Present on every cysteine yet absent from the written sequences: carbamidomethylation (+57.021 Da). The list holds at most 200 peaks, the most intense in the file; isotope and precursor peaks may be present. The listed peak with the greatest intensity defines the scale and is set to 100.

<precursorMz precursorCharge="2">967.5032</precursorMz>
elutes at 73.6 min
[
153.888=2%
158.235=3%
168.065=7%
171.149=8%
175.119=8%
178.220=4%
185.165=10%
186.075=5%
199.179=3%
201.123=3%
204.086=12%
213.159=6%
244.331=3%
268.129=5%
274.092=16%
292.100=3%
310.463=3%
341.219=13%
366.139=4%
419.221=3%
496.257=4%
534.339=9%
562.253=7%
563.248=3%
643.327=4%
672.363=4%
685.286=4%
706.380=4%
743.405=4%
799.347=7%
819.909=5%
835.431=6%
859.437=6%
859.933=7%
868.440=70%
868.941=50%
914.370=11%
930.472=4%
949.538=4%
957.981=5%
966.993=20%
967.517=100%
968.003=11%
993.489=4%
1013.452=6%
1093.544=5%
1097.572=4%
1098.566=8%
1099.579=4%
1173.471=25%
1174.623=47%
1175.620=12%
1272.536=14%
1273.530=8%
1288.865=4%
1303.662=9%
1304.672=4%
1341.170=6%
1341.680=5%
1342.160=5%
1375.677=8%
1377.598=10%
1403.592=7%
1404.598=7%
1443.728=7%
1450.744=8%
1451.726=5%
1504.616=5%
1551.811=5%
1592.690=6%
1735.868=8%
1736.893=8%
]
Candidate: VVPSTFEPNKEGDFVLR (confidence 0.99)
PTMs: none
Molecular formula: C88H136N22O27
Matched intensity: 40%
Bonds covered: 10 of 16
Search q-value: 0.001
Source protein: Calpain-1 catalytic subunit (CAPN1, P07384)
Location: 496-512
Taxon: Homo sapiens
Precursor neutral mass: 1932.992 Da
Labelled peaks:
y1 175.119
y4 534.339
y6 706.380
y7 835.431
y10 1174.623
y11 1303.662
y12 1450.744
y14^2 819.909
y15 1735.868
y15^2 868.440
b12^2 643.327
y15-H2O^2 859.437
a2 171.149
VL-CO internal 185.165
VL internal 213.159
PSTFE internal 562.253
y15-H2O^2 iso1 859.933
y15^2 iso1 868.941
y10 iso1 1175.620
y11 iso1 1304.672

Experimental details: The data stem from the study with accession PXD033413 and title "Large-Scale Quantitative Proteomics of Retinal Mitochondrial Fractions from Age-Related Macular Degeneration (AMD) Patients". The sample was obtained from Homo sapiens. Sample conditions: material: retinal pigment epithelium, organelle-enriched fraction; clinical group: early AMD (Minnesota Grading System stage 2). The digest was prepared with trypsin. Acquisition was done on Orbitrap Fusion Lumos.